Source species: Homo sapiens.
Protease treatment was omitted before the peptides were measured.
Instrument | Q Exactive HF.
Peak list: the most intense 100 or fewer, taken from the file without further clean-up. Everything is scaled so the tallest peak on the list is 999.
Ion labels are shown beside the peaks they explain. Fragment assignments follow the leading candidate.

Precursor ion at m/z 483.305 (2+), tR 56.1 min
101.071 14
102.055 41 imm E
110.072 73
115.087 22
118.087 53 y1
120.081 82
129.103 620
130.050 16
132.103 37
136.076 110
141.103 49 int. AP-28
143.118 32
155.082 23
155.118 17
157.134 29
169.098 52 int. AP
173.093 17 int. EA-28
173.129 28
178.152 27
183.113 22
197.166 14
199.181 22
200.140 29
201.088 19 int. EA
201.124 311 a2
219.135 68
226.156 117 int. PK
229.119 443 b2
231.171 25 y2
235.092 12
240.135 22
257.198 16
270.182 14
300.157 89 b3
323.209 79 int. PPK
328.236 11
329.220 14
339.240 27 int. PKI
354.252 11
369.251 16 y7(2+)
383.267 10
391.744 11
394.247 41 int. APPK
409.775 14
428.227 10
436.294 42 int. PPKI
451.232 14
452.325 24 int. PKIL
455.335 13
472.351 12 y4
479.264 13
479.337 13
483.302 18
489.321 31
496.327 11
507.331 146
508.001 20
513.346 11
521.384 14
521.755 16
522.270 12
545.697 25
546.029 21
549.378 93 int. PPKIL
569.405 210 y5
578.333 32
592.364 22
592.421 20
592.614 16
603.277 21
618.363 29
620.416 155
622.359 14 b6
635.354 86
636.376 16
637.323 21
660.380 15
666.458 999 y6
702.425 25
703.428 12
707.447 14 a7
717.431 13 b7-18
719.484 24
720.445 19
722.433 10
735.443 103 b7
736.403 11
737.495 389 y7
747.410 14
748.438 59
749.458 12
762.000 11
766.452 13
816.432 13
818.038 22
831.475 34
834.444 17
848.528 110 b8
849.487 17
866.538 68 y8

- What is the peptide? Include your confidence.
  {"VEAPPKILV": "99%"}

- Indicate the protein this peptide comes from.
  IST1 homolog (IST1, P53990), residues 154 to 162.

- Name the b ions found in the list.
  b2, b3, b6, b7 and b8.

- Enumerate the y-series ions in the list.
  y1, y2, y4, y5, y6, y7 and y8.